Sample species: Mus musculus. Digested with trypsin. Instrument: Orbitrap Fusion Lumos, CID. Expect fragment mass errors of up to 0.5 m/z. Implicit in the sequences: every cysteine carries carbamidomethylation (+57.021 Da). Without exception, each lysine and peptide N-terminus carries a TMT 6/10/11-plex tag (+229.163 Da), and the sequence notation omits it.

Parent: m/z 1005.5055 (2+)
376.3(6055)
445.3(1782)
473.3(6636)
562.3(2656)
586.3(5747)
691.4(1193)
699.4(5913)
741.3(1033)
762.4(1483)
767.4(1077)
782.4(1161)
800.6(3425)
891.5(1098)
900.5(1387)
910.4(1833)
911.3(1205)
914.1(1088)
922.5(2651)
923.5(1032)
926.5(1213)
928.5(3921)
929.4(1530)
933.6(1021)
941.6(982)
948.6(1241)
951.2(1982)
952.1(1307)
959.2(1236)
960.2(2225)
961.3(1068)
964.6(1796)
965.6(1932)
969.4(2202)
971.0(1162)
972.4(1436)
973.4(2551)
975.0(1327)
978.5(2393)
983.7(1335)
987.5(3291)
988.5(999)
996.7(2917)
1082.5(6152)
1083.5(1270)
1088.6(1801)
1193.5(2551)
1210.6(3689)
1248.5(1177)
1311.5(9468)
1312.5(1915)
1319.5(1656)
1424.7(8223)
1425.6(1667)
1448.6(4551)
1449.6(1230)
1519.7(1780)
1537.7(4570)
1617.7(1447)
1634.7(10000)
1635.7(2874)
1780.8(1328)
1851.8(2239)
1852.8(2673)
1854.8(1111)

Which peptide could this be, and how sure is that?
NEILTQCCAEADK (prob. 99%)

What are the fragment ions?
y1 376.3
y3 562.3
y4 691.4
y5 762.4
y6 922.5
y7 1082.5
y8 1210.6
y9 1311.5
y10 1424.7
y11 1537.7
b2 473.3
b3 586.3
b4 699.4
b5 800.6
b6 928.5
b7 1088.6
b8 1248.5
b9 1319.5
b10 1448.6
b11 1519.7
b12 1634.7
y8-NH3 1193.5
b5-H2O 782.4
b12-NH3 1617.7
a2 445.3
a6 900.5
parent-H2O 2+ 996.7
y6 isotope 923.5
b6 isotope 929.4
y7 isotope 1083.5
y9 isotope 1312.5
y10 isotope 1425.6
b10 isotope 1449.6
b12 isotope 1635.7

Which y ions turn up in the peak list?
y1, y3, y4, y5, y6, y7, y8, y9, y10 and y11.

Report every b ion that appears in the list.
b2, b3, b4, b5, b6, b7, b8, b9, b10, b11 and b12.